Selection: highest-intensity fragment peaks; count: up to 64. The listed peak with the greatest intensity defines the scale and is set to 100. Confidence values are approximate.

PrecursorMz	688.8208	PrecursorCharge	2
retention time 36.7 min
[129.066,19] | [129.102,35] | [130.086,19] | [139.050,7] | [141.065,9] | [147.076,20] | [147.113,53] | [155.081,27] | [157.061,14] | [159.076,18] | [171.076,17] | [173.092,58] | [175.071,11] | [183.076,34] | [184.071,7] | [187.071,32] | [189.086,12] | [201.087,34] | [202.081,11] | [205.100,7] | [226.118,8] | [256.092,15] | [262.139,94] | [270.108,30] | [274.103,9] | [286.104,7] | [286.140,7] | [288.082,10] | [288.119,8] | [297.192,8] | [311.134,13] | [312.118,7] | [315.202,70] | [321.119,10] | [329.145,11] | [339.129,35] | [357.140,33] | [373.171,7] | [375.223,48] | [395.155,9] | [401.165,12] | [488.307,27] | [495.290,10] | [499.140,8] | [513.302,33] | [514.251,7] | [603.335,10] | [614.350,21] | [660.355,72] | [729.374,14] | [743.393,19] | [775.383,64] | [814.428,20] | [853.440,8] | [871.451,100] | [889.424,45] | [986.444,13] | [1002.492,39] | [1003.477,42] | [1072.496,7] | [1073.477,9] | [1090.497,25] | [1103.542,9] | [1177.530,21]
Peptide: ADSTMGAETPTPAK (99%)
Modified residues: none; Mass error: -1.4 ppm; Share of listed intensity explained: 36%; Cleavages seen: 10 of 13; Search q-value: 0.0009; Taxon: Marchantia polymorpha; Neutral mass: 1375.627 Da; Residues whose order the peaks leave open: A1-D2, P10-T11, P12-A13
Peaks accounted for:
129.102	y1-H2O
130.086	y1-NH3
147.113	y1
159.076	a2
187.071	b2
256.092	b3-H2O
274.103	b3
297.192	y3-H2O
315.202	y3
357.140	b4-H2O
495.290	y5-H2O
513.302	y5
614.350	y6
743.393	y7
814.428	y8
853.440	y9-H2O
871.451	y9
1002.492	y10
1103.542	y11

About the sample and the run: Source organism: Marchantia polymorpha. Peptides were generated by digestion with trypsin. Instrument: Orbitrap Exploris 480 (fragmentation by HCD).